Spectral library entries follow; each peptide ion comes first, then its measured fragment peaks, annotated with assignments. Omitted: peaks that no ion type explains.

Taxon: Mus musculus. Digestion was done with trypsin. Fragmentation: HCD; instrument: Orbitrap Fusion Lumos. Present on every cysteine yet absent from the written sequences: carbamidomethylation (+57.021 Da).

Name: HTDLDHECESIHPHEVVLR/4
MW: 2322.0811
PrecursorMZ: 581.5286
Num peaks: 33
175.118 276 y1
201.122 103 internal SI
207.123 97 internal HP-CO
235.118 321 internal HP
239.113 154 b2
360.159 233 b6^2
376.724 449 y6^2
424.680 98 b7^2
425.251 848 y7^2
484.775 94 y8-H2O^2
486.341 249 y4
493.781 95 y8^2
564.248 185 b5-H2O
577.026 480 parent-H2O^4
577.277 507 parent-NH3^4
593.838 106 y10^2
603.729 309 b10-H2O^2
612.734 203 b10^2
615.384 639 y5
646.275 93 b16^3
657.322 91 y16^3
658.357 98 y11^2
695.667 114 y17^3
719.313 91 b6
729.349 294 y18^3
738.374 239 y12^2
752.443 327 y6
802.899 174 y13^2
849.496 999 y7
986.554 129 y8
1206.454 96 b10-H2O
1319.536 168 b11-H2O
1337.550 155 b11
Certainty: 99%

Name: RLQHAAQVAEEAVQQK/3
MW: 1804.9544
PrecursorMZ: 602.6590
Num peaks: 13
147.113 641 y1
258.144 230 y2-NH3
268.160 270 b4^2
303.677 285 b5^2
403.227 999 y3
452.753 335 b8^2
488.282 226 b9^2
544.287 391 b10-NH3^2
552.796 274 b10^2
596.984 242 parent-NH3^3
677.384 320 b6
831.417 367 y7
902.447 408 y8
Certainty: 99%

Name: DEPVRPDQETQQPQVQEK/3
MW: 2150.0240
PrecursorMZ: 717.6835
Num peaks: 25
217.081 475 a2
245.076 166 b2
258.144 112 y2-H2O
325.187 114 internal PQV
341.146 104 internal PDQ
353.230 112 internal PVR
364.700 135 y6^2
386.203 175 y3-H2O
387.188 154 y3-NH3
404.209 141 y3
503.283 213 y4
565.308 159 internal PVRPD
597.300 120 b5
711.359 87 y6-NH3
728.394 999 y6
809.378 160 b7
839.425 245 y7-NH3
856.451 93 y7
905.454 110 y15^2
937.437 118 b8
953.979 171 y16^2
1066.479 257 b9
1149.509 89 b10-H2O
1167.524 102 b10
1295.582 129 b11
Certainty: 99%

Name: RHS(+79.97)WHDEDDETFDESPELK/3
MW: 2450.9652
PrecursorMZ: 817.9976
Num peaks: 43
199.108 196 internal PE-CO
217.081 100 internal ES
227.103 462 internal PE
242.186 99 y2-H2O
245.077 185 internal DE
253.093 150 internal HD
260.197 553 y2
277.141 147 b2-NH3
294.167 999 b2
314.136 153 internal ESP
324.145 113 internal WH
332.109 99 internal DES
340.187 203 internal PEL
343.668 131 b5-H3PO4^2
363.190 540 b3-H3PO4
371.230 97 y3-H2O
401.181 500 b6-H3PO4^2
465.704 145 b7-H3PO4^2
486.294 878 y4
523.215 272 b8-H3PO4^2
549.270 383 b4-H3PO4
573.325 377 y5
580.730 763 b9-H3PO4^2
629.717 187 b9^2
645.251 338 b10-H3PO4^2
684.360 93 y6-H2O
686.329 209 b5-H3PO4
694.240 118 b10^2
695.774 205 b11-H3PO4^2
702.367 288 y6
735.758 112 b11-H2O^2
785.334 155 parent-H3PO4^3
785.672 319 parent-H3PO4^3 isotope
801.357 249 b6-H3PO4
826.823 190 b13-H3PO4^2
827.326 260 b13-H3PO4^2 isotope
867.291 111 b13-NH3^2
891.347 144 b14-H3PO4^2
964.461 394 y8
1045.427 104 b8-H3PO4
1065.510 336 y9
1160.450 205 b9-H3PO4
1194.546 136 y10
Certainty: 99%